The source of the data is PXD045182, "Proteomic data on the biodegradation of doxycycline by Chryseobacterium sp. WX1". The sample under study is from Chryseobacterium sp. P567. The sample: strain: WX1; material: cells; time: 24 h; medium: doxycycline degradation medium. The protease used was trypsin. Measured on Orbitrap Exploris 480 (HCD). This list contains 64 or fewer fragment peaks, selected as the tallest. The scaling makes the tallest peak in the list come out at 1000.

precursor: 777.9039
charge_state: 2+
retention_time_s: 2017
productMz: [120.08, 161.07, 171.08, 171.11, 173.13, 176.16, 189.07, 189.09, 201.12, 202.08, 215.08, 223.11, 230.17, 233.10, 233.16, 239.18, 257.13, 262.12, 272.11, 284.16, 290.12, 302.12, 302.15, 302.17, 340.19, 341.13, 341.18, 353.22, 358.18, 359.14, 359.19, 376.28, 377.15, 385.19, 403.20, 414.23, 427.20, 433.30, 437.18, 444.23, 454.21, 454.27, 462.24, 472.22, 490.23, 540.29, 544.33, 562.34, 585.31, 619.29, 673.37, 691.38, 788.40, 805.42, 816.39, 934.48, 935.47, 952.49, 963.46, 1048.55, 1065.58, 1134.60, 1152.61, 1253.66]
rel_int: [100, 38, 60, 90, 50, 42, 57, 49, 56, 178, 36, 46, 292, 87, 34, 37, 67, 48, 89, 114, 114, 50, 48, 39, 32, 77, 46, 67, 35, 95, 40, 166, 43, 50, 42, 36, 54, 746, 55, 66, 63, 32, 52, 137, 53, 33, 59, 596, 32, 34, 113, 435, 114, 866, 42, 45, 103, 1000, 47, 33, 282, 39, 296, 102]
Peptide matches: {"IGMTSLFNEEGK[+229.1629]": "very high"}
Modifications: a TMT 6/10/11-plex tag on K12
Elemental formula: C65[13C]4H112N15[15N]O22S
Theoretical neutral mass: 1553.7962 Da
Precursor mass error: -1.9 ppm
Bonds covered: 10 of 11
Protein match: Large ribosomal subunit protein uL3 (rplC, A0A1Z3W7B3)
Annotated peaks: 120.08 -> imm. F; 161.07 -> int GM-CO; 171.08 -> int TS-H2O; 171.11 -> b2; 173.13 -> int SL-CO; 189.07 -> int GM; 189.09 -> int TS; 201.12 -> int SL; 215.08 -> int MT-H2O; 230.17 -> whole tag; 233.10 -> int MT; 262.12 -> int FN; 272.11 -> int GMT-H2O; 284.16 -> int TSL-H2O; 290.12 -> int GMT; 302.15 -> b3; 302.17 -> int TSL; 376.28 -> y1; 377.15 -> int GMTS; 385.19 -> b4-H2O; 403.20 -> b4; 433.30 -> y2; 462.24 -> a5; 472.22 -> b5-H2O; 490.23 -> b5; 544.33 -> y3-H2O; 562.34 -> y3; 585.31 -> b6-H2O; 673.37 -> y4-H2O; 691.38 -> y4; 788.40 -> y5-NH3; 805.42 -> y5; 934.48 -> y6-H2O; 935.47 -> y6-NH3; 952.49 -> y6; 1048.55 -> y7-NH3; 1065.58 -> y7; 1134.60 -> y8-H2O; 1152.61 -> y8; 1253.66 -> y9